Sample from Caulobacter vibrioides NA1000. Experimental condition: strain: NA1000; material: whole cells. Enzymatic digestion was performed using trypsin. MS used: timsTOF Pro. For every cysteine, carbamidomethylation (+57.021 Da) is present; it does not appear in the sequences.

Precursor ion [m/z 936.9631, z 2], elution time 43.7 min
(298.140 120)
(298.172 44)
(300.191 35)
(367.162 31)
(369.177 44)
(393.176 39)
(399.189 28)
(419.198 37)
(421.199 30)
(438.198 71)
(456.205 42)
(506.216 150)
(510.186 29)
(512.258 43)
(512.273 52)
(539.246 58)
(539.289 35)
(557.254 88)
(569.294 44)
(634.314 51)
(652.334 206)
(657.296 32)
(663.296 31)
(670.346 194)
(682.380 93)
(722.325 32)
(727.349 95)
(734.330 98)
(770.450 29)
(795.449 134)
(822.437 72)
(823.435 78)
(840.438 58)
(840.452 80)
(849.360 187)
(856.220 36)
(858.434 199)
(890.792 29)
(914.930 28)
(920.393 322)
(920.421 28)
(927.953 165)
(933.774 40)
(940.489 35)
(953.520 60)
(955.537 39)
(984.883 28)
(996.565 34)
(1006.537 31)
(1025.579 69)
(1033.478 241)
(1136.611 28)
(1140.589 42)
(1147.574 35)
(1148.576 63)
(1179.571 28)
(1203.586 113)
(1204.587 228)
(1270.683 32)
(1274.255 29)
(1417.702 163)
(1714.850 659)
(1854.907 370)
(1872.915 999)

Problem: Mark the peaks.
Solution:
506.216 y4
734.330 y6 +EV
849.360 y7 +D
920.393 y8 +A
1033.478 y9 +L
1203.586 y11 +GL
1417.702 y13 +TL
1714.850 y16 +PAE
456.205 b5
557.254 b6 +T
670.346 b7 +L
727.349 b8 +G
840.452 b9 +L
953.520 b10 +L
438.198 b5-H2O
539.246 b6-H2O
652.334 b7-H2O
822.437 b9-H2O
1006.537 b11-H2O
927.953 precursor-H2O(2+)
1872.915 precursor
298.140 internal PAE
399.189 internal TPAE
512.273 internal PAETL
569.294 internal PAETLG

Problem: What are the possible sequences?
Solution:
1. GTPAETLGLLADEVSDER [99%]

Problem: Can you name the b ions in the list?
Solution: b5, b6, b7, b8, b9 and b10.